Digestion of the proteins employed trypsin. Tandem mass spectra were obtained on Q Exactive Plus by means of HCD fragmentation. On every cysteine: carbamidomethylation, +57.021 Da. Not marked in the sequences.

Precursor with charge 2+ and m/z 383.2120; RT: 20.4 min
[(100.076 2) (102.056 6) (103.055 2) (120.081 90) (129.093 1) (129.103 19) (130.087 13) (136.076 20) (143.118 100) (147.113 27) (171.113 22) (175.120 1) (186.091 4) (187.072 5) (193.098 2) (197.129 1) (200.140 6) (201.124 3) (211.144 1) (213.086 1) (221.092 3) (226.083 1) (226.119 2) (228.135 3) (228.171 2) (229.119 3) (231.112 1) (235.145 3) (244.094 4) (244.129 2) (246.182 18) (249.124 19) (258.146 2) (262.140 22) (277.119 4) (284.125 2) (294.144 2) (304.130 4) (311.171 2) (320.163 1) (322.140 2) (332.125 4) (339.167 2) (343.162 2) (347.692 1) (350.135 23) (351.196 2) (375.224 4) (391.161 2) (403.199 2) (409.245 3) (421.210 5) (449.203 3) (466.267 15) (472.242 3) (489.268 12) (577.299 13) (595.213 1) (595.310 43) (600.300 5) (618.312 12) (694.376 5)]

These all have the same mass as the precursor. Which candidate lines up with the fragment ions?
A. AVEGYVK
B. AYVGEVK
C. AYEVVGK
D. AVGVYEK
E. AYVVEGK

A

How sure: 99%
What each peak is:
102.056,imm. E
129.103,y1-H2O
130.087,y1-NH3
136.076,imm. Y
143.118,a2
147.113,y1
171.113,b2
187.072,internal EG
193.098,internal GY-CO
201.124,internal VE-CO
221.092,internal GY
228.171,y2-H2O
229.119,internal VE
246.182,y2
320.163,internal GYV
332.125,internal EGY-H2O
339.167,b4-H2O
347.692,y6(2+)
350.135,internal EGY
409.245,y3
449.203,internal VEGY
466.267,y4
577.299,y5-H2O
595.310,y5
694.376,y6